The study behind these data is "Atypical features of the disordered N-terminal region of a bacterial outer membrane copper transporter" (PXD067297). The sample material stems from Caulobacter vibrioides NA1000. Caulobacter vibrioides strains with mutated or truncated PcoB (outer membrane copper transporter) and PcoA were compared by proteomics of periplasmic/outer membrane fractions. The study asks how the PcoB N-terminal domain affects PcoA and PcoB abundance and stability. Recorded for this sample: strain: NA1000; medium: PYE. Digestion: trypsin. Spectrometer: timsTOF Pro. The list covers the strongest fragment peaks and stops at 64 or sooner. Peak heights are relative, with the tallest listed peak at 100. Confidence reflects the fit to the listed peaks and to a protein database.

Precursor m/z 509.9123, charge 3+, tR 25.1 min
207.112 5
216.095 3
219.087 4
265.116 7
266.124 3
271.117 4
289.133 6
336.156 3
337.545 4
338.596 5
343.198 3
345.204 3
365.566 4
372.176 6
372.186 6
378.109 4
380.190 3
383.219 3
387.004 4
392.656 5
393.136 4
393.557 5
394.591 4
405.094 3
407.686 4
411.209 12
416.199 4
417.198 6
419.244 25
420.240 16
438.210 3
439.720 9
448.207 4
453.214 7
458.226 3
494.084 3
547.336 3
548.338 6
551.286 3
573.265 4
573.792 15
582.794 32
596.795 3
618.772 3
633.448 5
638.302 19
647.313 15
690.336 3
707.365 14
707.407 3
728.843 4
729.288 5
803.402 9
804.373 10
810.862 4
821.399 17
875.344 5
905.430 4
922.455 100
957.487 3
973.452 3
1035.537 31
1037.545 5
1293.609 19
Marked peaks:
419.244,y3
547.336,y4
707.365,y5
821.399,y6
411.209,y6^2+
922.455,y7
1035.537,y8
582.794,y9^2+
1293.609,y10
647.313,y10^2+
728.843,y11^2+
690.336,y5-17
804.373,y6-17
905.430,y7-17
453.214,y7-17^2+
573.792,y9-18^2+
638.302,y10-18^2+
207.112,a2
336.156,a3
289.133,C(+57.02)K internal
372.176,EEI internal
458.226,EITN internal
Possible sequences:
- AYEEITNC(+57.02)KPFR [confident, 99%]
Calculated monoisotopic mass: 1526.7188 Da | Mass error: -2.4 ppm | From protein: TonB-dependent outer membrane receptor ChvT (chvT, A0A0H3CCA6) | Protein positions: 592-603 | Precursor neutral mass: 1526.715 Da